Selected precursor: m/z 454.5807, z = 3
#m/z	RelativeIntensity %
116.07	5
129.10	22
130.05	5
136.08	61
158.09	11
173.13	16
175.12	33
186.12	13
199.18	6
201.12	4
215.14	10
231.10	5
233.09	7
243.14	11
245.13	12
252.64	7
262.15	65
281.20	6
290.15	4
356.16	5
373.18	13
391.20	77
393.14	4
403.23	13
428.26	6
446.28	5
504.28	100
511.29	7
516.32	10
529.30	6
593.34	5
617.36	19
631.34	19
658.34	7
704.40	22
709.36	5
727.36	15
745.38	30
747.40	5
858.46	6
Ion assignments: y1-NH3+ (158.09); int SL-CO (173.13); y1+ (175.12); b2+ (186.12); int SL (201.12); int LE-CO (215.14); int ET (231.10); int LE (243.14); y2-NH3+ (245.13); y4++ (252.64); y2+ (262.15); b3-H2O+ (281.20); y3-H2O+ (373.18); y3+ (391.20); b4+ (428.26); y4+ (504.28); b5-H2O+ (511.29); b5+ (529.30); y5+ (617.36); b6+ (658.34); y6+ (704.40); b7-H2O+ (727.36); b7+ (745.38); b8+ (858.46)
Call: GKLETESLLESR
Est. probability: 99%
Modifications: none
Formula: C57H100N16O22
Monoisotopic mass: 1360.7198 Da
Precursor error: +0.3 ppm
Share of listed intensity explained: 73%
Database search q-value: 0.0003
Probable second peptide in the scan: YNDLLDR (2+, m/z 454.73): y2+ (290.15); b3+ (393.14); y3+ (403.23); y4+ (516.32); y5+ (631.34)

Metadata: Protease: trypsin. Fragmentation technique: HCD.